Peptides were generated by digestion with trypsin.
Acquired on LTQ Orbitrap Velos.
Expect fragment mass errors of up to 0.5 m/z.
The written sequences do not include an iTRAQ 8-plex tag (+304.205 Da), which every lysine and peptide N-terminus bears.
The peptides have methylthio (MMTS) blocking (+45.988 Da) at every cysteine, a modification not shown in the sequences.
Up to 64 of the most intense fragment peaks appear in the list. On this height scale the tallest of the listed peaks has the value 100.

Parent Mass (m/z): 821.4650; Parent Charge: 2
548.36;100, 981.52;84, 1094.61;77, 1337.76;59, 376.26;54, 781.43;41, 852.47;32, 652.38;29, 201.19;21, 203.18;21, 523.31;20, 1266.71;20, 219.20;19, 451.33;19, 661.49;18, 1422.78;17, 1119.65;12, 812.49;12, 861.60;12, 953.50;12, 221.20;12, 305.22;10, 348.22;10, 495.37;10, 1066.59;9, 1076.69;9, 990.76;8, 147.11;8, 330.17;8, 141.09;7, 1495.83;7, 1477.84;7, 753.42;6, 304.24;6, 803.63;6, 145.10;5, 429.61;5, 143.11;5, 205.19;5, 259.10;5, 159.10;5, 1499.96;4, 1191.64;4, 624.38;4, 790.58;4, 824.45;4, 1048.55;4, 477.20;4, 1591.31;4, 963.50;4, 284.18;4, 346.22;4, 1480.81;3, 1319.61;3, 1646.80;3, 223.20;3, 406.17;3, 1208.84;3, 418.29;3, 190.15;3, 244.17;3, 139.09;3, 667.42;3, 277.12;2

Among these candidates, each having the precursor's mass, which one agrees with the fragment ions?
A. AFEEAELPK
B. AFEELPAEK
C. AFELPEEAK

Best fit: A
Match counts for b and y ions: 17 for A, 11 for B and 9 for C.

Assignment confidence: 0.99
Fragment annotation: 548.36: y2; 981.52: b6; 1094.61: b7; 376.26: b1; 781.43: b4; 852.47: b5; 652.38: b3; 523.31: b2; 1266.71: y8; 451.33: y1; 661.49: y3; 1119.65: y7; 812.49: precursor-H2O 2+; 861.60: y5; 953.50: a6; 348.22: a1; 495.37: a2; 1066.59: a7; 1076.69: b7-H2O; 990.76: y6; 753.42: a4; 1191.64: b8; 624.38: a3; 790.58: y4; 824.45: a5; 963.50: b6-H2O